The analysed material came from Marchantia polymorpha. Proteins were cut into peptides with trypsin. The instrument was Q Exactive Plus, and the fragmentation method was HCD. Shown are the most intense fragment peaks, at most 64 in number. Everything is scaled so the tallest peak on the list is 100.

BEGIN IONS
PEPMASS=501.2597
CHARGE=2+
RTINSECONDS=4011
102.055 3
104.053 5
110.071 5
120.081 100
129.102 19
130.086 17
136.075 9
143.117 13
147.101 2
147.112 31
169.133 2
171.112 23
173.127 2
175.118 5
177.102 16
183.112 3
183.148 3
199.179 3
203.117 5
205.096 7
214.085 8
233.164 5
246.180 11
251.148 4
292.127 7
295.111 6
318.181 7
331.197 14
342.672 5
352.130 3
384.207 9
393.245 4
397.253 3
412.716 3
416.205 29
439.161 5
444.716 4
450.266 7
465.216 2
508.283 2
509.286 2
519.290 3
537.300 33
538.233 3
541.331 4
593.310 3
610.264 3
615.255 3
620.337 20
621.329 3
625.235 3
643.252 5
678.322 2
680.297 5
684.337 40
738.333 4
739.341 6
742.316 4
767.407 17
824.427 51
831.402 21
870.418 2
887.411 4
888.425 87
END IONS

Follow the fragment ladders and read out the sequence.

The precursor has m/z 501.2597 and charge 2+, which gives a neutral mass of 1000.505 Da.

Stepping through the y ions from the C-terminus, beginning from water plus a proton (19.018):
y1 147.112: +128.094 = K
y2 246.180: +99.068 = V
y3 393.245: +147.065 = F
y4 450.266: +57.021 = G
y5 537.300: +87.034 = S
y6 684.337: +147.037 = M(+15.99)
y7 831.402: +147.065 = F
y8 888.425: +57.023 = G
Beyond the last y ion, up to the whole peptide (MH+): 113.09 = L/I

b ions read from the N-terminal end; the starting point is a proton (1.007):
b2 171.112: +170.105 = maybe A + V, or G + L/I; order not shown
b3 318.181: +147.069 = F
b4 465.216: +147.035 = M(+15.99)

So the match is LGFM(+15.99)SGFVK, and its mass works out to 1000.505 Da. The masses do not tell L from I, so that choice is not read from the ladders.

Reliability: confident
Peak annotations: imm M at 104.05, imm F at 120.08, y1-H2O at 129.10, y1-NH3 at 130.09, a2 at 143.12, y1 at 147.11, b2 at 171.11, internal GF-CO at 177.10, internal GF at 205.10, y2 at 246.18, internal SGF at 292.13, internal FM(+15.99) at 295.11, b3 at 318.18, y6²⁺ at 342.67, internal GFM(+15.99) at 352.13, y7-CH4SO²⁺ at 384.21, y3 at 393.25, y8-CH4SO²⁺ at 412.72, y7²⁺ at 416.21, internal GFM(+15.99)S at 439.16, y8²⁺ at 444.72, y4 at 450.27, b4 at 465.22, y5-H2O at 519.29, y5 at 537.30, y6-CH4SO at 620.34, y6 at 684.34, y7-CH4SO at 767.41, y8-CH4SO at 824.43, y7 at 831.40, y8-H2O at 870.42, y8 at 888.43